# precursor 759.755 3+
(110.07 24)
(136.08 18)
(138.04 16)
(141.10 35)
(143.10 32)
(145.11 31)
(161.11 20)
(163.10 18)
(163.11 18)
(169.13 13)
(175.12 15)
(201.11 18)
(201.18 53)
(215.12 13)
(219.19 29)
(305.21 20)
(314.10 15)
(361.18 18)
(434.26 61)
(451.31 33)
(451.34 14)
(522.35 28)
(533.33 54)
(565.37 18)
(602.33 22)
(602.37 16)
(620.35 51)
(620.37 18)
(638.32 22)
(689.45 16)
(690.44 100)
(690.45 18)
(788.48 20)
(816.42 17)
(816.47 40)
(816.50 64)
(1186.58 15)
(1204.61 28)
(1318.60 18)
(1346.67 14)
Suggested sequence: [iTRAQ8plex]-EVSPVTN[Deamidated]DGAAAAVPAAK[iTRAQ8plex]
Assignment confidence: more likely than not, 80%
Assignments:
522.35 y2
690.44 y4
434.26 b1
533.33 b2
620.35 b3
816.47 b5
1204.61 b9
1346.67 b11
1186.58 b9-H2O
788.48 a5

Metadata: The analysed material came from Arachis hypogaea. Proteomic identification and quantitation of peanut shells under different treatment conditions. Samples were iTRAQ-labelled, pooled into two multiplexed sets, and each set was separated into high-pH reversed-phase fractions analysed by LC-MS/MS. Experimental condition: run type: fraction series; material: shell; extract: high-pH reversed-phase peptide fraction; itraq channels: mixed treatment conditions. Proteins were subjected to digestion with trypsin. Which instrument? TripleTOF 5600.